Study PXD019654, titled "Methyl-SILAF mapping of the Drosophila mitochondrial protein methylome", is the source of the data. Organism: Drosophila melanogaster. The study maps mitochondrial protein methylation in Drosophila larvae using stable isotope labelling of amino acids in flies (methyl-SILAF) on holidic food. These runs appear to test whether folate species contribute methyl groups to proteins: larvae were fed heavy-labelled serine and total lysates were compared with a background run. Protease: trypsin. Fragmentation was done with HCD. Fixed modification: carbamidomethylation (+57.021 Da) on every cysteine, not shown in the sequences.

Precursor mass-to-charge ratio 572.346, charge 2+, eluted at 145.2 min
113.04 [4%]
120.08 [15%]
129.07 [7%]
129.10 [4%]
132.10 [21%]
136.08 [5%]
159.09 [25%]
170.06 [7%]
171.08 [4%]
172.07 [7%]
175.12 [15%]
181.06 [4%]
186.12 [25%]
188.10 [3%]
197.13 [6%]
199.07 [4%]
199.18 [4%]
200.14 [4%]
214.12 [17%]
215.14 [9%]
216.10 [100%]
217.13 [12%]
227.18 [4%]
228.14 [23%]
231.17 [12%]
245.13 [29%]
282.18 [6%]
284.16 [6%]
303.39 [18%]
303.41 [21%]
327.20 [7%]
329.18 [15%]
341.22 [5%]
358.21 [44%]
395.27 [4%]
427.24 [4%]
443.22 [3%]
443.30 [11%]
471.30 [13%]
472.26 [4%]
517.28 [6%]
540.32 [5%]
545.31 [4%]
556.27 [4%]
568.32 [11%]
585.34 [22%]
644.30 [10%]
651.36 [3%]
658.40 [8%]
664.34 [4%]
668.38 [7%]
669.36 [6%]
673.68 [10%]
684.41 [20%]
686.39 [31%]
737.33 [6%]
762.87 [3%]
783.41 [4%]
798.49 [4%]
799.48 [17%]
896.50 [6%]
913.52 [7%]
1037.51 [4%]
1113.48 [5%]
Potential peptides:
- TNIPFLLNVL	near certain, 99%
Chemical formula: C55H90N12O14 | Explained intensity: 50% | Bond coverage: 6 of 9 | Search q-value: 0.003 | Species: Drosophila melanogaster | Precursor neutral mass: 1142.677 Da | Peptide ends: one end was not made by the enzyme
Explained peaks: 120.08 F immonium | 132.10 y1 | 188.10 a2 | 199.07 b2-NH3 | 216.10 b2 | 231.17 y2 | 327.20 y3-H2O | 329.18 b3 | 341.22 LLN internal | 358.21 IPF internal | 471.30 IPFL internal | 472.26 NIPF internal | 585.34 PFLLN internal | 658.40 a6 | 668.38 b6-H2O | 669.36 b6-NH3 | 684.41 PFLLNV internal | 686.39 b6 | 799.48 b7 | 896.50 b8-NH3 | 913.52 b8